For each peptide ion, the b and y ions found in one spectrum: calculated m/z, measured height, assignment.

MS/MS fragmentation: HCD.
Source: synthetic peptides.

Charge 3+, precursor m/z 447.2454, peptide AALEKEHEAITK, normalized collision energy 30
[143.081,27] b2
[147.113,17] y1
[248.160,23] y2
[256.166,5] b3
[349.695,4] y6^2+
[361.245,7] y3
[390.206,3] b7^2+
[414.217,3] y7^2+
[432.282,11] y4
[454.727,8] b8^2+
[478.264,36] y8^2+
[490.246,9] b9^2+
[542.785,43] y9^2+
[546.788,3] b10^2+
[561.324,12] y5
[597.312,3] b11^2+
[599.327,100] y10^2+
[634.846,45] y11^2+
[698.383,13] y6
[827.426,15] y7
[955.521,8] y8

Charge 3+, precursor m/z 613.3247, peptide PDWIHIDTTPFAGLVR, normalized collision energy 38
[175.119,24] y1
[213.087,23] b2
[274.187,4] y2
[325.158,13] b5^2+
[380.229,21] y7^2+
[381.700,2] b6^2+
[387.271,3] y3
[399.166,27] b3
[439.214,22] b7^2+
[444.293,39] y4
[489.738,4] b8^2+
[512.250,10] b4
[515.330,80] y5
[649.309,31] b5
[662.398,56] y6
[663.862,5] y12^2+
[759.451,100] y7
[762.393,8] b6
[860.499,6] y8
[877.420,7] b7
[961.547,9] y9
[978.468,3] b8
[1076.573,15] y10
[1079.516,3] b9
[1189.658,6] y11
[1326.716,3] y12

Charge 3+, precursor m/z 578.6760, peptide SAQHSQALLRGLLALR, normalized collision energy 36
[159.076,10] b2
[175.119,19] y1
[287.135,5] b3
[288.203,2] y2
[359.240,2] y3
[399.769,2] y7^2+
[424.194,4] b4
[456.311,4] y8^2+
[472.324,4] y4
[511.226,2] b5
[512.853,4] y9^2+
[548.372,10] y10^2+
[575.310,1] b11^2+
[585.408,1] y5
[612.401,21] y11^2+
[631.852,2] b12^2+
[639.284,1] b6
[642.430,10] y6
[655.917,100] y12^2+
[688.394,3] b13^2+
[710.322,2] b7
[723.912,2] b14^2+
[724.446,73] y13^2+
[780.454,8] b15^2+
[788.476,18] y14^2+
[823.406,1] b8
[823.994,1] y15^2+

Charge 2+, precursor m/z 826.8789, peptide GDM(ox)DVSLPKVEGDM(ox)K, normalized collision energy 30
[147.113,7] y1
[294.148,33] y2
[320.091,7] b3
[435.118,36] b4
[466.197,15] y4
[534.186,15] b5
[595.239,14] y5
[609.824,7] y11^2+
[621.218,4] b6
[694.308,4] y6
[734.303,5] b7
[740.855,15] y13^2+
[798.368,4] y14^2+
[919.455,100] y8
[1032.539,18] y9
[1058.519,6] b10
[1119.571,57] y10
[1187.561,4] b11
[1359.610,12] b13

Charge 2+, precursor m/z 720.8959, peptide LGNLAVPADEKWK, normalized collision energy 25
[147.113,4] y1
[285.156,19] b3
[398.240,8] b4
[469.277,13] b5
[568.345,19] b6
[635.843,3] y11^2+
[664.354,3] y12^2+
[873.446,100] y7
[972.515,28] y8
[1043.552,32] y9

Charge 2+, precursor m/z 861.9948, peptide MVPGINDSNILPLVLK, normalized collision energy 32
[147.113,6] y1
[231.116,4] b2
[260.197,14] y2
[359.265,5] y3
[385.190,1] b4
[472.349,1] y4
[569.402,31] y5
[613.361,1] y11^2+
[669.903,1] y12^2+
[682.486,11] y6
[746.940,100] y14^2+
[795.570,4] y7
[796.475,1] y15^2+
[909.613,5] y8
[996.645,10] y9
[1111.672,6] y10
[1154.587,1] b11
[1225.715,13] y11
[1338.799,2] y12
[1395.821,4] y13
[1492.873,8] y14

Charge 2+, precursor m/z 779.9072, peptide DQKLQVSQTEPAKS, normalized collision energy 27
[234.145,27] y2
[244.093,31] b2
[305.182,7] y3
[372.188,21] b3
[402.235,100] y4
[485.272,45] b4
[531.277,11] y5
[613.330,27] b5
[632.325,11] y6
[658.364,54] y12^2+
[712.399,39] b6
[722.394,73] y13^2+
[727.386,12] b13^2+
[760.384,7] y7
[799.431,5] b7
[847.416,55] y8
[927.489,7] b8
[946.484,39] y9
[1028.537,6] b9
[1074.543,49] y10
[1157.580,33] b10
[1187.627,39] y11
[1315.722,5] y12
[1325.670,6] b12

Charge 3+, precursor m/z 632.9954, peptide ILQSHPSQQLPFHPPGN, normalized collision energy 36
[133.061,1] y1
[227.175,13] b2
[287.135,19] y3
[355.234,2] b3
[383.188,6] y7^2+
[384.188,100] y4
[521.247,8] y5
[579.325,8] b5
[765.368,21] y7
[878.452,5] y8
[891.468,7] b8
[892.447,4] y16^2+
[1019.527,11] b9
[1318.654,2] y12

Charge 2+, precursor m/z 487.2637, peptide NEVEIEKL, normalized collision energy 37
[132.102,10] y1
[244.093,75] b2
[251.665,1] y4^2+
[260.197,100] y2
[343.161,23] b3
[365.721,1] y6^2+
[389.239,39] y3
[472.204,4] b4
[502.324,18] y4
[631.366,20] y5
[730.435,8] y6
[859.477,1] y7